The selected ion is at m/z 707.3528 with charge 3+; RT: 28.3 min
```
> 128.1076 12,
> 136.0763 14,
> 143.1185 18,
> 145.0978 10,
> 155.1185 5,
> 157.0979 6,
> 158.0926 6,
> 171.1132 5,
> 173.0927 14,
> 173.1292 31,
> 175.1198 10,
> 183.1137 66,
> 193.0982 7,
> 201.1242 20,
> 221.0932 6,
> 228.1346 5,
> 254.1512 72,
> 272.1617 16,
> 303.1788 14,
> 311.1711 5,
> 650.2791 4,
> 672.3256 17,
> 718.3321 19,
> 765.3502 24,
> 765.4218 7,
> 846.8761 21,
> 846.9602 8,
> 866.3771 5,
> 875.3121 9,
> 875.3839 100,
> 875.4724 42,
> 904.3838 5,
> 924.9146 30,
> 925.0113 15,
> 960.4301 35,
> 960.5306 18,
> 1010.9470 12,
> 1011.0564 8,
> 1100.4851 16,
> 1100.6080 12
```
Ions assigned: 175.1198 y1 +R | 303.1788 y3 +AG | 718.3321 y7 | 904.3838 y9 +AD | 1100.4851 y11 +PV | 672.3256 y13(2+) +SR | 765.3502 y15(2+) +GE | 846.8761 y16(2+) +Y | 875.3839 y17(2+) +G | 924.9146 y18(2+) +V | 960.4301 y19(2+) +A | 1010.9470 y20(2+) +T | 201.1242 b2 +VT | 272.1617 b3 +A | 158.0926 y1-17 | 866.3771 y17-18(2+) | 183.1137 b2-18 | 254.1512 b3-18 | 173.1292 a2 | 136.0763 immonium Y
Ranked matches:
- VTAVGYGESRPVADNATEAGR (99%)
Mods: none; Calculated monoisotopic mass: 2119.0294 Da; Error: +3.4 ppm; Explained intensity: 71%; Bond coverage: 12 of 20; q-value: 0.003

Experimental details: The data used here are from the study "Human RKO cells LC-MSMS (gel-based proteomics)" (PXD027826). RKO lysate immunoprecipitated with anti-PD-L1 or IgG; SDS-PAGE, in-gel trypsin digestion, C18 ZipTip desalting; Easy-nLC 1000 C18 nanoLC, LTQ Orbitrap positive-mode data-dependent HCD MS/MS. Sample details: organism: Homo sapiens; strain: RKO; material: cell lysate; treatment: IgG control pull-down; extract: immunoprecipitate, in-gel tryptic digest. Digest: trypsin. Mass spectrometer: LTQ Orbitrap Elite. Fragmentation method: HCD.